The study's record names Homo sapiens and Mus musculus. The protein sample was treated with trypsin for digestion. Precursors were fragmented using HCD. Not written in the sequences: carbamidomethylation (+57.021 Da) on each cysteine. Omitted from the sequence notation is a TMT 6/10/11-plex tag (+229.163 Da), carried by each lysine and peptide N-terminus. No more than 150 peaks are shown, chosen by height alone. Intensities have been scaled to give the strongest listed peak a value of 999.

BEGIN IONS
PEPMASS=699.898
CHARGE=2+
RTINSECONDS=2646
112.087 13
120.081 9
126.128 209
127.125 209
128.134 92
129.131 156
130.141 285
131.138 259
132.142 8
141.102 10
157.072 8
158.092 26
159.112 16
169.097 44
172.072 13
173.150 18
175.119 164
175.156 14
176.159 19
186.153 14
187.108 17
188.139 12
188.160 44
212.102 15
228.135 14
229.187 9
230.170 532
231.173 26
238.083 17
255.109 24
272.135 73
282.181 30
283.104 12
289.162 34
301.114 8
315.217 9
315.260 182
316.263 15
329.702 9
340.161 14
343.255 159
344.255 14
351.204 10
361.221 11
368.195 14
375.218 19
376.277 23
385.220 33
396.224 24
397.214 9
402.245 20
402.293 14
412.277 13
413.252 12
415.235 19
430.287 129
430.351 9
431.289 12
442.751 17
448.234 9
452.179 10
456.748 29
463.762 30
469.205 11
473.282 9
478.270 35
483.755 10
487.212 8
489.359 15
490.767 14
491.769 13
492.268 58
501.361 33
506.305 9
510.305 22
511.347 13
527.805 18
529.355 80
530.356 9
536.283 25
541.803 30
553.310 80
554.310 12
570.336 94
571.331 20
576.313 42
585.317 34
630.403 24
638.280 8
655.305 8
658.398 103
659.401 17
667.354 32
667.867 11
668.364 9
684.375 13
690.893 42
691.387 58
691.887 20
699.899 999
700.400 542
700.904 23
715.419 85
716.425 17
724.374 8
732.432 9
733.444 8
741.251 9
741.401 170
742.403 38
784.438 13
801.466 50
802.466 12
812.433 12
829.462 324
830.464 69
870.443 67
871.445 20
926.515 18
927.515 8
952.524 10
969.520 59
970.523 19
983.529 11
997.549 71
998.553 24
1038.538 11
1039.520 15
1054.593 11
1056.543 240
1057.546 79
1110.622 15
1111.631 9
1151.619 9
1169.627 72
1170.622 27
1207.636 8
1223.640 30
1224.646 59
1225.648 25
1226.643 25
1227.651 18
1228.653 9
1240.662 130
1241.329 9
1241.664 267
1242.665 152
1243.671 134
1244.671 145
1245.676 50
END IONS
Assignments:
- y1 +R, 175.12
- y2 +N, 289.16
- y3 +L, 402.25
- y4 +A, 473.28
- y5 +P, 570.34
- y6 +N, 684.38
- y7 +G, 741.40
- y8 +E, 870.44
- y9 +V, 969.52
- y10 +S, 1056.54
- b1 +I, 343.26
- b2 +S, 430.29
- b3 +V, 529.36
- b4 +E, 658.40
- b5 +G, 715.42
- b6 +N, 829.46
- b7 +P, 926.52
- b8 +A, 997.55
- y1-17, 158.09
- y2-17, 272.14
- y3-17, 385.22
- y5-17, 553.31
- y6-17, 667.35
- y7-17, 724.37
- y10-18, 1038.54
- y10-17, 1039.52
- b2-18, 412.28
- b3-18, 511.35
- b6-17, 812.43
- a1, 315.26
- a2, 402.29
- a3, 501.36
- a4, 630.40
- a6, 801.47
- precursor-18^2, 690.89
- precursor-17^2, 691.39
- precursor^2, 699.90
- int. PA-28, 141.10
- int. SV-28, 159.11
- int. PA, 169.10
- int. GN, 172.07
- int. SV, 187.11
- int. NP, 212.10
- int. LN, 228.14
- int. PAL, 282.18
- int. EGN-18, 283.10
- int. EGN, 301.11
- int. GNPA, 340.16
- int. NPAL, 396.22
- imm(R-17), 112.09
- cleaved tag, 230.17
- reporter ion, 126.13
- reporter ion, 127.13
- reporter ion, 128.13
- reporter ion, 129.13
- reporter ion, 130.14
- reporter ion, 131.14
- reporter ion isotope, 132.14
- cleaved tag isotope, 231.17
- a1 isotope, 316.26
- b1 isotope, 344.26
- b2 isotope, 431.29
- b3 isotope, 530.36
- y5-17 isotope, 554.31
- b4 isotope, 659.40
- precursor-17^2 isotope, 691.89
- precursor^2 isotope, 700.40
- precursor^2 2nd isotope, 700.90
- b5 isotope, 716.43
- y7 isotope, 742.40
- a6 isotope, 802.47
- b6 isotope, 830.46
- y8 isotope, 871.45
- b7 isotope, 927.52
- y9 isotope, 970.52
- b8 isotope, 998.55
- y10 isotope, 1057.55
Candidate sequences:
#1 ISVEGNPALNR | 99%
Modified residues: only the fixed ones
Chemical formula: C57[13C]4H104N17[15N]O19
Calculated monoisotopic mass: 1397.7830 Da
Matched intensity: 76%
Cleavages seen: 10 of 10
Termini: one end was not made by the enzyme
Stretches of unproven order: none